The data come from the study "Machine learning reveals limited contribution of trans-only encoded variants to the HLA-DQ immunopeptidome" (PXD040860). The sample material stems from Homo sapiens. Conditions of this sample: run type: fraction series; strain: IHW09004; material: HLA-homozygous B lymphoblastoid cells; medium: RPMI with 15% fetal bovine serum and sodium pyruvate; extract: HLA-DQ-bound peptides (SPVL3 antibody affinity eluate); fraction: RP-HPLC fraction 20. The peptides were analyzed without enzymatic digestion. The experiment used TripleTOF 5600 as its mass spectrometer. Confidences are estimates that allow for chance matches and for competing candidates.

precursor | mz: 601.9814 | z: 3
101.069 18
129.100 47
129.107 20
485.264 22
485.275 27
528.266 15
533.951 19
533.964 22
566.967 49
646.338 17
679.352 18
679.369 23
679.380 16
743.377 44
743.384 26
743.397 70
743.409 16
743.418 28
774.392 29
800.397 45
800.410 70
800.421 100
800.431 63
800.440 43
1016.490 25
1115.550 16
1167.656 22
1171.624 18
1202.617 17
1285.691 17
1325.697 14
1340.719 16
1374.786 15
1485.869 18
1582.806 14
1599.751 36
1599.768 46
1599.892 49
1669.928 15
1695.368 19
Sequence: GEKGLVQFRDLNQNVS
Estimated probability: 90%
PTMs: none
Formula: C77H126N24O26
Mass error: -2.8 ppm
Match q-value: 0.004
Organism: Homo sapiens
Neutral mass: 1802.922 Da
Order not shown by the fragments: G1-L5, V6-N12, V15-S16
Annotation:
101.069 18 (?)
129.100 47 (?)
129.107 20 (?)
485.264 22 (?)
485.275 27 (b(5))
528.266 15 (?)
533.951 19 (?)
533.964 22 (?)
566.967 49 (?)
646.338 17 (?)
679.352 18 (?)
679.369 23 (b(12)(2+))
679.380 16 (?)
743.377 44 (?)
743.384 26 (?)
743.397 70 (b(13)(2+))
743.409 16 (?)
743.418 28 (?)
774.392 29 (?)
800.397 45 (?)
800.410 70 (?)
800.421 100 (b(14)(2+))
800.431 63 (y(14)-H2O(2+))
800.440 43 (?)
1016.490 25 (?)
1115.550 16 (?)
1167.656 22 (?)
1171.624 18 (?)
1202.617 17 (?)
1285.691 17 (?)
1325.697 14 (?)
1340.719 16 (b(12)-NH3)
1374.786 15 (?)
1485.869 18 (?)
1582.806 14 (b(14)-NH3)
1599.751 36 (?)
1599.768 46 (?)
1599.892 49 (y(14)-H2O)
1669.928 15 (?)
1695.368 19 (?)